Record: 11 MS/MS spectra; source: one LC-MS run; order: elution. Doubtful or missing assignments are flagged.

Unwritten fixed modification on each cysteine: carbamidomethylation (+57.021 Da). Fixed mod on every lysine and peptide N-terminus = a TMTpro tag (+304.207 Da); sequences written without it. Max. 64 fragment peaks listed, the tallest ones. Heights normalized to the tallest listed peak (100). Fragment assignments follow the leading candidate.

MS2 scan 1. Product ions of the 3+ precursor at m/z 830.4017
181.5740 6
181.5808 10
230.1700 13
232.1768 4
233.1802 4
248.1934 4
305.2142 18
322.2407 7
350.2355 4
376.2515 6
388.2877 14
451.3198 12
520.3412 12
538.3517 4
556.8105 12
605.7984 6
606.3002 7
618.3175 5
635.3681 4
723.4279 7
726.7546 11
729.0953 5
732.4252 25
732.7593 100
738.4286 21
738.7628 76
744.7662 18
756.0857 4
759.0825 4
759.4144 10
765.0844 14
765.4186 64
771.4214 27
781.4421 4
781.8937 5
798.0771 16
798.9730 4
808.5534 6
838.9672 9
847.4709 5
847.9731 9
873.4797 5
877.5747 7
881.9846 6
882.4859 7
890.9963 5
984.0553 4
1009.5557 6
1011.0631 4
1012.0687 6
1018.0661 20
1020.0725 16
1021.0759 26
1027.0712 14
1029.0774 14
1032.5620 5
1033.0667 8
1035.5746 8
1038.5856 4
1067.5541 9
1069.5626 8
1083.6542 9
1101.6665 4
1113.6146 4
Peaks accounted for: y1+ +K 451.32 | y2+ +S[Phospho] 618.32 | y7++ 605.80 | b1+ +A 376.25 | b2+ +K 808.55 | b4++ +S[Phospho]H 556.81 | y2-H3PO4+ 520.34 | y3-H3PO4+ 635.37 | b3-H3PO4+ 877.57 | whole tag 305.21 | y7++ 13C 606.30
First choice: AKS[Phospho]HS[Phospho]PSRHDS[Phospho]K 50% / AKS[Phospho]HSPS[Phospho]RHDS[Phospho]K 30% / another sequence or form 20%
The doubt is over which residue is modified.
Neutral mass: 2488.183 Da

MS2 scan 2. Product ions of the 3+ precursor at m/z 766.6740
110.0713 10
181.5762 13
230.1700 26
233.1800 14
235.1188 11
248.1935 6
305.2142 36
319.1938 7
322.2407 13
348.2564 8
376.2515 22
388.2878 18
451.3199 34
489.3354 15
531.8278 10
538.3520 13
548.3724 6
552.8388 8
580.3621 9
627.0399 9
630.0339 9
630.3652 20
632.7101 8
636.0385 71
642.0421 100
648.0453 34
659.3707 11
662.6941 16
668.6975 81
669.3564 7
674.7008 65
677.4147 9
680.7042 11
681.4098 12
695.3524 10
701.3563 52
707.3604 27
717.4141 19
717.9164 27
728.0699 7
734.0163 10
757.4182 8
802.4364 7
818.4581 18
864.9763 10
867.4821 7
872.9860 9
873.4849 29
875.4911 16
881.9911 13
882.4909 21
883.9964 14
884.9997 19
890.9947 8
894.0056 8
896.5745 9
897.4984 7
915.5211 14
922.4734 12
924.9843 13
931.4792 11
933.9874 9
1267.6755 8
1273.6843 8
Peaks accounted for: y1+ +K 451.32 | y2+ +S 538.35 | b1+ +A 376.25 | b2+ +L 489.34 | b7-H3PO4++ 552.84 | a1+ 348.26 | parent-H3PO4+++ 734.02 | imm. H 110.07 | whole tag 305.21
First choice: ALPRHS[Phospho]RS[Phospho]GS[Phospho]S[Phospho]SK 65% / another sequence or form 35%
Neutral mass: 2297.000 Da

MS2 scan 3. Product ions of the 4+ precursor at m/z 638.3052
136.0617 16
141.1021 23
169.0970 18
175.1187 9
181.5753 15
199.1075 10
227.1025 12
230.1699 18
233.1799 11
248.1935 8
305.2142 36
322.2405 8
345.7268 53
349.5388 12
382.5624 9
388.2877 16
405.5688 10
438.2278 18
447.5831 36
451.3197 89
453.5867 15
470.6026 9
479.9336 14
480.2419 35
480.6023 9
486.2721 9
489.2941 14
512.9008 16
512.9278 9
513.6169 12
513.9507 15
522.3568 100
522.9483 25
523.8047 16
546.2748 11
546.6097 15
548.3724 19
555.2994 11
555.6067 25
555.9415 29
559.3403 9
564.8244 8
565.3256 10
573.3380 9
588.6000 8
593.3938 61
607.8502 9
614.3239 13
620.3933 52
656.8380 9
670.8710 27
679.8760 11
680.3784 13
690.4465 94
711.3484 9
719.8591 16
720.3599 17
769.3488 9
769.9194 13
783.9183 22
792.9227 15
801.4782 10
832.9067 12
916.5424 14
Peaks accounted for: y1+ +K 451.32 | y2+ +A 522.36 | y3+ +A 593.39 | y4+ +P 690.45 | y4++ 345.73 | y6+ +PE 916.54 | b6++ 489.29 | y5-H2O+ 801.48 | b7-H3PO4++ 523.80 | b8-H3PO4++ 573.34 | b9-H3PO4++ 656.84 | whole tag 305.21
First choice: RVSSSRS[Phospho]VS[Phospho]GS[Phospho]PEPAAK 85% / RVSSS[Phospho]RSVS[Phospho]GS[Phospho]PEPAAK 5%
The doubt is over which residue is modified.
Elemental formula: C85[13C]14H173N26[15N]4O41P3 | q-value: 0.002 | Neutral mass: 2549.192 Da

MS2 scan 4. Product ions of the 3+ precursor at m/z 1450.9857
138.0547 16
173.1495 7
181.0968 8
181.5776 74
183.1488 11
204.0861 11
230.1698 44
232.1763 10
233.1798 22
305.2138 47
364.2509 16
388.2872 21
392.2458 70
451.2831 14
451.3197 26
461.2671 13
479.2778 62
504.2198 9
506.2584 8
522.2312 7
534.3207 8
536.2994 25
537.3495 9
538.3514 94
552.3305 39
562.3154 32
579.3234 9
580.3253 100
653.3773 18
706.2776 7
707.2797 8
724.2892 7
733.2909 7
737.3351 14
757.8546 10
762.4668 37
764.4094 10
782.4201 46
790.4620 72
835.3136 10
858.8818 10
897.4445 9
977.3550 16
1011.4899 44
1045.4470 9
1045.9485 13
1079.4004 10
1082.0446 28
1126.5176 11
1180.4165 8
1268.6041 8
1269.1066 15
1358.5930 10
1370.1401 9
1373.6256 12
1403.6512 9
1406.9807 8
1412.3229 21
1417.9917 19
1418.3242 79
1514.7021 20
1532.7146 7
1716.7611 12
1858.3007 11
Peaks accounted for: y1+ +K 451.32 | y2+ +S 538.35 | y3+ +D 653.38 | y4+ +E 782.42 | y5+ +D 897.44 | y6+ +N 1011.49 | y7+ +D 1126.52 | b1+ +S 392.25 | b2+ +S 479.28 | b3+ +T 580.33 | b5+ +PL 790.46 | y4-H2O+ 764.41 | y9-H3PO4+ 1358.59 | y10-H3PO4+ 1514.70 | y10-H3PO4++ 757.85 | y12-H3PO4+ 1716.76 | y12-H3PO4++ 858.88 | y16-H3PO4++ 1045.45 | b2-H2O+ 461.27 | b3-H2O+ 562.32 | a1+ 364.25 | a2+ 451.28 | a3+ 552.33 | a5+ 762.47 | int(SDRY) 522.23 | whole tag 305.21 | y16-H3PO4++ 13C 1045.95
First choice: SSTPLPTVSSSAENTRQNGSNDSDRYS[Phospho]DNDEDSK via the M+2 peak 80% / SSTPLPTVSSSAENTRQNGSNDS[Phospho]DRYSDNDEDSK via the M+2 peak 5% / another sequence or form 15%
The doubt is over which residue is modified.
Neutral mass: 4349.935 Da (M+2 peak)

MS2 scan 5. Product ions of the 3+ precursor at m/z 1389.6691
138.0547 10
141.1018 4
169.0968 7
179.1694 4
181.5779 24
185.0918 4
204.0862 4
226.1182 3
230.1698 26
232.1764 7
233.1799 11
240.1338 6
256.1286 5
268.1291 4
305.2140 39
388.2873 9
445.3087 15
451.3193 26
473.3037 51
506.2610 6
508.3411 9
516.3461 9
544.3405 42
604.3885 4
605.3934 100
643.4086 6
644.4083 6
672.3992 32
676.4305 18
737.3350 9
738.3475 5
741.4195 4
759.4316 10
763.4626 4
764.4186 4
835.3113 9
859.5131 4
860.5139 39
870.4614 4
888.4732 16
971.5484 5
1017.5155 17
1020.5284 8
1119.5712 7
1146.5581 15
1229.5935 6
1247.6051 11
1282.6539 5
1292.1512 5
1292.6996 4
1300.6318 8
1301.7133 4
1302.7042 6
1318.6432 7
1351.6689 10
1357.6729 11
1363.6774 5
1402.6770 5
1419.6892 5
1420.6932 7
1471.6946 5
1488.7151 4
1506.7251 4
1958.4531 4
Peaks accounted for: y1+ +K 451.32 | y2+ +G 508.34 | y3+ +P 605.39 | y4+ +A 676.43 | y5+ +S 763.46 | y6+ +P 860.51 | b2+ +PA 473.30 | b3+ +A 544.34 | b4+ +Q 672.40 | b5+ +S 759.43 | b6+ +E 888.47 | b7+ +E 1017.52 | b8+ +E 1146.56 | b9+ +T 1247.61 | b10+ +A 1318.64 | b11+ +T 1419.69 | b12+ +S 1506.73 | y7-H2O+ 971.55 | b5-H2O+ 741.42 | b6-H2O+ 870.46 | b9-H2O+ 1229.59 | b10-H2O+ 1300.63 | b12-H2O+ 1488.72 | a2+ 445.31 | a3+ 516.35 | a4+ 644.41 | int(PA-CO) 141.10 | int(PA) 169.10 | int(SP) 185.09 | int(PQ) 226.12 | int(PAA) 240.13 | int(SPA) 256.13 | whole tag 305.21 | b11+ 13C 1420.69
First choice: PAAQSEEETATSPAASPTPQSAERS[Phospho]PSQEPSAPGK 45% / PAAQSEEETATSPAAS[Phospho]PTPQSAERSPSQEPSAPGK 20% / PAAQSEEETATSPAASPT[Phospho]PQSAERSPSQEPSAPGK 10% / PAAQSEEETATSPAASPTPQS[Phospho]AERSPSQEPSAPGK 10% / another sequence or form 15%
The doubt is over which residue is modified.
Neutral mass: 4165.985 Da

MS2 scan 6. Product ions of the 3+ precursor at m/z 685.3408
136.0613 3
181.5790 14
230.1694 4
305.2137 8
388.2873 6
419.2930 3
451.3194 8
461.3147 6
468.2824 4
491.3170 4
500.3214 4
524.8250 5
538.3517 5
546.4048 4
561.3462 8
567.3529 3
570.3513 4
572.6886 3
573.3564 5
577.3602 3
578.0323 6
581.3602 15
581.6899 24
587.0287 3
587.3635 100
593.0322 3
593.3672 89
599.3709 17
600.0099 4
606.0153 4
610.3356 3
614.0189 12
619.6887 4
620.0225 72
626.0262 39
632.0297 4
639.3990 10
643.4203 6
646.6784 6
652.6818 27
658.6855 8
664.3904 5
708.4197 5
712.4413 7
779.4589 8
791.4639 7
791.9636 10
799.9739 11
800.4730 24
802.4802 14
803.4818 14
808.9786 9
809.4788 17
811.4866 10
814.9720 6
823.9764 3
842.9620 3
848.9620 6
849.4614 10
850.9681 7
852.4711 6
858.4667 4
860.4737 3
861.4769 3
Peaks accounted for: y1+ +K 451.32 | y2+ +S 538.35 | y3+ +T 639.40 | b1+ +R 461.31 | y4-H3PO4+ 708.42 | y5-H3PO4+ 779.46 | y6-H3PO4++ 468.28 | y7-H3PO4++ 524.83 | b3-H3PO4+ 643.42 | a2+ 546.40 | parent-H3PO4+++ 652.68 | whole tag 305.21
First choice: RLS[Phospho]S[Phospho]LRAS[Phospho]TSK 80% / another sequence or form 20%
Neutral mass: 2053.001 Da

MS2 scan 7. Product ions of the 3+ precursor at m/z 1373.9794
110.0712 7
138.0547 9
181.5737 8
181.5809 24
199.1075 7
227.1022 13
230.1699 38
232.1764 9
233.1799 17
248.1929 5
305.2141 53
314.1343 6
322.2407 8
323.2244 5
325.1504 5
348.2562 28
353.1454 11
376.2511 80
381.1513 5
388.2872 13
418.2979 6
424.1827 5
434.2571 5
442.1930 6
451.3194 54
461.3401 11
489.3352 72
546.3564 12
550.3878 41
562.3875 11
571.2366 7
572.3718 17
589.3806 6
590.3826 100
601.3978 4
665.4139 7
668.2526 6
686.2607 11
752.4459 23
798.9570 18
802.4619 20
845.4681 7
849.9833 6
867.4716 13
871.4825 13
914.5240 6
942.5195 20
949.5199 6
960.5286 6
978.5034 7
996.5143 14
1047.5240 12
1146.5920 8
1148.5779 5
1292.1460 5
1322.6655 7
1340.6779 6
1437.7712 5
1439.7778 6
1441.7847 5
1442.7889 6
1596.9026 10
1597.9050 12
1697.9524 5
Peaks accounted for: y1+ +K 451.32 | y2+ +V 550.39 | y3+ +D 665.41 | y4+ +S 752.45 | y5+ +D 867.47 | y6+ +E 996.51 | y9+ +PAK 1596.90 | y9++ 798.96 | y10+ +T 1697.95 | y12++ +AE 949.52 | y18++ 1292.15 | b1+ +A 376.25 | b2+ +L 489.34 | b3+ +T 590.38 | b5+ +PD 802.46 | b7+ +SA 960.53 | y6-H2O+ 978.50 | b3-H2O+ 572.37 | b6-H2O+ 871.48 | b7-H2O+ 942.52 | a1+ 348.26 | a2+ 461.34 | a3+ 562.39 | int(TP) 199.11 | int(PE) 227.10 | int(TPD) 314.13 | int(PESQ) 442.19 | int(PESQE) 571.24 | int(PAK) 601.40 | int(PESQED) 686.26 | int(PAKED) 845.47 | whole tag 305.21 | y9+ 13C 1597.91
First choice: ALTPDSAS[Phospho]S[Phospho]GANPESQEDAETPAKEDSDVK via the M+1 peak 60% / ALTPDS[Phospho]ASS[Phospho]GANPESQEDAETPAKEDSDVK via the M+1 peak 15% / ALTPDS[Phospho]AS[Phospho]SGANPESQEDAETPAKEDSDVK via the M+1 peak 10% / ALTPDSAS[Phospho]SGANPES[Phospho]QEDAETPAKEDSDVK via the M+1 peak 5%
The doubt is over which residue is modified.
Neutral mass: 4118.916 Da (M+1 peak)

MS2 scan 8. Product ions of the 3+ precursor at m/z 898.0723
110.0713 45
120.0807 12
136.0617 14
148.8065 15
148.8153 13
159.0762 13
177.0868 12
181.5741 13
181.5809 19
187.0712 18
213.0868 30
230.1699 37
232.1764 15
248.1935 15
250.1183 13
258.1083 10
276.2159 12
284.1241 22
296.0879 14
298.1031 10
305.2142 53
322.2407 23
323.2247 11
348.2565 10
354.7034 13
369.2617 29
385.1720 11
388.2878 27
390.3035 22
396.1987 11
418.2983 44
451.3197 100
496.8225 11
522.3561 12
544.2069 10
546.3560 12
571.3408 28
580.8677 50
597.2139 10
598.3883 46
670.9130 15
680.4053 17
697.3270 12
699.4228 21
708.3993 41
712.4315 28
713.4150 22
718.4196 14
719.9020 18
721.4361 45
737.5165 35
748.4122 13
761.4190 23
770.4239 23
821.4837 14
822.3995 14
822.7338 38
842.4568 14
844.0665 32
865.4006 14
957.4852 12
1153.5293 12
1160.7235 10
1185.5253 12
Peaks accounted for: y2+ +AS 177.09 | b1+ +K 737.52 | b1++ 369.26 | b4++ +PAS 496.82 | b5++ +V 546.36 | y2-H2O+ 159.08 | b6-H3PO4+ 1160.72 | b6-H3PO4++ 580.87 | b8-H3PO4++ 719.90 | b9-H3PO4++ 770.42 | b16-NH3++ 1185.53 | whole tag 305.21
First choice: KPASVS[Phospho]PT[Phospho]TPTS[Phospho]PTEGEAS 15% / KPASVS[Phospho]PTT[Phospho]PTS[Phospho]PTEGEAS 10% / KPASVS[Phospho]PT[Phospho]TPTSPT[Phospho]EGEAS 5% / another sequence or form 70%
The doubt is over which residue is modified.
Neutral mass: 2691.195 Da

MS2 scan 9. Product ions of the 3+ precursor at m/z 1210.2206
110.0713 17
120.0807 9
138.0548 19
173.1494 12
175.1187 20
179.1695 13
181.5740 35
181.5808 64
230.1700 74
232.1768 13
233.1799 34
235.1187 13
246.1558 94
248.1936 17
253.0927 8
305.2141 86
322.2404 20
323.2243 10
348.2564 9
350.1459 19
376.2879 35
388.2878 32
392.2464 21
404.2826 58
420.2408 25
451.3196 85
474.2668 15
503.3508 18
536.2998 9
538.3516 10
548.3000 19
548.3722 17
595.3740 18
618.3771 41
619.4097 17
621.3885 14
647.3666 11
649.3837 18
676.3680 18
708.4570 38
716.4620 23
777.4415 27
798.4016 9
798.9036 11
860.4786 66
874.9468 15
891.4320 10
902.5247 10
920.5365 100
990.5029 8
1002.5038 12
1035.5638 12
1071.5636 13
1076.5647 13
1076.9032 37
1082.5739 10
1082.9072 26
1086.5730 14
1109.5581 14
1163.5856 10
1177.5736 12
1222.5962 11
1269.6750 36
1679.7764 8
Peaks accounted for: y1+ +R 175.12 | y2+ +A 246.16 | y4+ +LD 474.27 | b1+ +D 420.24 | b2+ +Q 548.30 | b3+ +V 647.37 | b6+ +LDD 990.50 | b7-H2O+ 1071.56 | a1+ 392.25 | whole tag 305.21
First choice: DQVLDDVSIQS[Phospho]PGPN[Deamidated]CQRQNSVESDLDAR via the M+1 peak 15% / DQVLDDVSIQS[Phospho]PGPNCQRQN[Deamidated]SVESDLDAR via the M+1 peak 10% / DQVLDDVSIQ[Deamidated]S[Phospho]PGPNCQRQNSVESDLDAR via the M+1 peak 10% / DQVLDDVSIQS[Phospho]PGPNCQ[Deamidated]RQNSVESDLDAR via the M+1 peak 10% / another sequence or form 55%
Neutral mass: 3627.640 Da (M+1 peak)

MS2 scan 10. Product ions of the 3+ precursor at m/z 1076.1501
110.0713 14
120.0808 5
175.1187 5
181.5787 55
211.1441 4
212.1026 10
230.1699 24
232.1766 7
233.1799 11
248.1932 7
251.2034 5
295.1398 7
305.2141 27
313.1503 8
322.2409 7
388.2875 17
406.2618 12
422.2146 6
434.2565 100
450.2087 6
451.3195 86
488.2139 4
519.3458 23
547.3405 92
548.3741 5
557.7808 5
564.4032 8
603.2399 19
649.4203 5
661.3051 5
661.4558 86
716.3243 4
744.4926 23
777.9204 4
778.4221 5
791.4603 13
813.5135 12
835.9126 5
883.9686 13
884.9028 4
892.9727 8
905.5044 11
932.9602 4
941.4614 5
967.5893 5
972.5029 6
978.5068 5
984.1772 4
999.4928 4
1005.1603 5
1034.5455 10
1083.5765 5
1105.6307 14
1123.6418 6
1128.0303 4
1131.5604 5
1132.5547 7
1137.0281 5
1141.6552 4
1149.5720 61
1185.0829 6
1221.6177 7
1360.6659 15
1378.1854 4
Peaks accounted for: y1+ +K 451.32 | y2+ +L 564.40 | y3+ +P 661.46 | y7+ 1083.58 | b1+ +E 434.26 | b2+ +I 547.34 | b4+ +PF 791.46 | b5+ +N 905.50 | b6+ +E 1034.55 | b7+ +D 1149.57 | b9+ +PN 1360.67 | y4-H3PO4+ 744.49 | y13-H3PO4++ 884.90 | b7-H2O+ 1131.56 | b7-NH3+ 1132.55 | a1+ 406.26 | a2+ 519.35 | int(IP) 211.14 | int(PN) 212.10 | int(PNT-H2O) 295.14 | int(PNT) 313.15 | int(PNTH) 450.21 | int(PFNE) 488.21 | int(PFNED) 603.24 | int(PNPNTH) 661.31 | imm. H 110.07 | imm. F 120.08 | whole tag 305.21
First choice: EIPFNEDPNPNTHS[Phospho]S[Phospho]GPST[Phospho]PLK 40% / EIPFNEDPNPNT[Phospho]HS[Phospho]SGPST[Phospho]PLK 15% / EIPFNEDPNPNT[Phospho]HSS[Phospho]GPST[Phospho]PLK 15% / EIPFNEDPNPNTHS[Phospho]SGPS[Phospho]T[Phospho]PLK 10% / another sequence or form 20%
The doubt is over which residue is modified.
Neutral mass: 3225.428 Da

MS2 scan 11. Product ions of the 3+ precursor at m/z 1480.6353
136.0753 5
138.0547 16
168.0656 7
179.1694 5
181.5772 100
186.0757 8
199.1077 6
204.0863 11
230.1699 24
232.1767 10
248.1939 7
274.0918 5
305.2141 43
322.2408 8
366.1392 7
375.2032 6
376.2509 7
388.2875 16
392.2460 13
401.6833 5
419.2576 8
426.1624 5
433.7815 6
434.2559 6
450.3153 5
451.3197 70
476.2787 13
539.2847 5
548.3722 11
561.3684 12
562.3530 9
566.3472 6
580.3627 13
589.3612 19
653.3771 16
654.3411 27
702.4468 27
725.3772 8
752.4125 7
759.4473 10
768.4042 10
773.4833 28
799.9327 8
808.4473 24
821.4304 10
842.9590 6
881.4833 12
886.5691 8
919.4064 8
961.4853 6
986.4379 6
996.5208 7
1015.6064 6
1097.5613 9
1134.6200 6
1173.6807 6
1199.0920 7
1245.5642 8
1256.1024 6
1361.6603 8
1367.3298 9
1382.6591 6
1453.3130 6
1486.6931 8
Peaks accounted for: y1+ +K 451.32 | y2+ +D 566.35 | y3+ +S 653.38 | y4+ +D 768.40 | y6+ +DI 996.52 | y7+ +T 1097.56 | b1+ +S 392.25 | b3+ +FD 654.34 | b4+ +A 725.38 | b8+ 1134.62 | b12++ 808.45 | b12-NH3++ 799.93 | b13-H3PO4++ 842.96 | imm. Y 136.08 | whole tag 305.21
First choice: SFDAVGPRPRLDS[Phospho]M[Oxidation]S[Phospho]S[Phospho]VEEDDYDTLTDIDSDK 25% / SFDAVGPRPRLDS[Phospho]M[Oxidation]S[Phospho]SVEEDDY[Phospho]DTLTDIDSDK 15% / SFDAVGPRPRLDS[Phospho]M[Oxidation]SS[Phospho]VEEDDY[Phospho]DTLTDIDSDK 10% / SFDAVGPRPRLDS[Phospho]M[Oxidation]S[Phospho]SVEEDDYDT[Phospho]LTDIDSDK 10% / another sequence or form 40%
The doubt is over which residue is modified.
Neutral mass: 4438.884 Da

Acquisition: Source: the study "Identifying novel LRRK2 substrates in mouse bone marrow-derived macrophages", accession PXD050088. Species: Mus musculus. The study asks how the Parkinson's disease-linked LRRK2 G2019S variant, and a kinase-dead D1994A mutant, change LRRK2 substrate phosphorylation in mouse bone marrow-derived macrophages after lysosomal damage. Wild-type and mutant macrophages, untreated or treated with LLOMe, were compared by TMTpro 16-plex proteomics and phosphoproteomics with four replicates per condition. Experimental condition: material: bone marrow-derived macrophages. The protease here was trypsin. Acquisition: HCD on Orbitrap Eclipse.